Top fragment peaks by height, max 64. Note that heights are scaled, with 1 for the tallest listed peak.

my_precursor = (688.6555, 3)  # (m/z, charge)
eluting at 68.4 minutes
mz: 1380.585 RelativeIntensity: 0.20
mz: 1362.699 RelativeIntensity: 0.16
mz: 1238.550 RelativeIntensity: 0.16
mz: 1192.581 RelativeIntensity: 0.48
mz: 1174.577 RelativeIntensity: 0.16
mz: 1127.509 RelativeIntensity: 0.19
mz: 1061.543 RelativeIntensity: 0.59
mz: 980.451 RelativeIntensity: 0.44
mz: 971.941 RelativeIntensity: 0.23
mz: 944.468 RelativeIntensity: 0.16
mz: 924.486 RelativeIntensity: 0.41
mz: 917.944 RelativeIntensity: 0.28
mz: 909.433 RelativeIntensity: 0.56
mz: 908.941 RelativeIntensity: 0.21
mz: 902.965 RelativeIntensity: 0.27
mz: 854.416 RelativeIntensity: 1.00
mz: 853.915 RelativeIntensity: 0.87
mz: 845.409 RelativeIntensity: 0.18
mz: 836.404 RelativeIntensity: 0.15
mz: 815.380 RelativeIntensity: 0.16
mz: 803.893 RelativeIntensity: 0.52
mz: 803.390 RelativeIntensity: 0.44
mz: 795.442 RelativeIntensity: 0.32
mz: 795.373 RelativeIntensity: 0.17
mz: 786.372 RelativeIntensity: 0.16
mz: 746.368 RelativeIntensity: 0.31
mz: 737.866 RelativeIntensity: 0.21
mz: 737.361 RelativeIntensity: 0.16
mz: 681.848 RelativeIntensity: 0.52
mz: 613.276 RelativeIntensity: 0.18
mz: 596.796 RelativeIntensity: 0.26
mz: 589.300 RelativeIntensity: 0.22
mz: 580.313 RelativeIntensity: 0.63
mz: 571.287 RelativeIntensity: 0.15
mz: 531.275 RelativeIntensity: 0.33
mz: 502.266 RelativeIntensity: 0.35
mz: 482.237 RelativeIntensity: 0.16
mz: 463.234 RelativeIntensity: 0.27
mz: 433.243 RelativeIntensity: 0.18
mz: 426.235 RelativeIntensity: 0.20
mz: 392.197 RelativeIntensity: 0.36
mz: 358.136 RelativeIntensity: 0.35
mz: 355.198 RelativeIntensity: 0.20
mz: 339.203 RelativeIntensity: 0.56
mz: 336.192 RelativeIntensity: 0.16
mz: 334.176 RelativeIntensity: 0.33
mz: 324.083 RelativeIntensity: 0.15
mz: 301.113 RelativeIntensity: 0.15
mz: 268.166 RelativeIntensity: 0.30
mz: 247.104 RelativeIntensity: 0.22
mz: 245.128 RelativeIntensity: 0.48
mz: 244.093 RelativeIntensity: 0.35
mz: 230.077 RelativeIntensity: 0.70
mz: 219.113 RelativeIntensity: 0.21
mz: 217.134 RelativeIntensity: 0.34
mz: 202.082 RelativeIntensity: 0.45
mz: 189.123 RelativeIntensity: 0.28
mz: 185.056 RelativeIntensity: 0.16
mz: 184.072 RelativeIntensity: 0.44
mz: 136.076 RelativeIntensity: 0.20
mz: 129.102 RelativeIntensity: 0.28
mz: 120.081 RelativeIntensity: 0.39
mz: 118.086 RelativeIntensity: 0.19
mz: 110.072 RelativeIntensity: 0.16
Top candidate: NDQTNEGIMHESKPFFAV [99%]
Modifications: none | Formula: C90H134N24O30S | Calculated monoisotopic mass: 2062.9418 Da | Matched intensity: 68% | Species: Homo sapiens | Precursor neutral mass: 2062.945 Da
Identified fragments: {"y1": 118.086, "y2": 189.123, "y3": 336.192, "y5": 580.313, "y7": 795.442, "y8": 924.486, "y9": 1061.543, "y9++": 531.275, "y10": 1192.581, "y10++": 596.796, "y12": 1362.699, "y12++": 681.848, "y13++": 746.368, "y14++": 803.390, "y15++": 853.915, "y16++": 917.944, "b2": 230.077, "b3": 358.136, "y10-H2O": 1174.577, "y13-H2O++": 737.361, "y15-NH3++": 845.409, "y16-H2O++": 908.941, "y16-NH3++": 909.433, "a2": 202.082, "int(PF-CO)": 217.134, "int(FA)": 219.113, "int(DQ)": 244.093, "int(PF)": 245.128, "int(NEG)": 301.113, "int(PFF)": 392.197, "int(PFFA)": 463.234, "int(HESK)": 482.237, "imm(H)": 110.072, "imm(F)": 120.081, "y13-H2O++ 13C": 737.866, "y14++ 13C": 803.893, "y15++ 13C": 854.416}

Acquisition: Organism(s): Homo sapiens. The sample: extract: HLA-I bound peptides (immunoprecipitation). The experiment did not involve protease digestion of the sample. Measured on Orbitrap Fusion Lumos (HCD).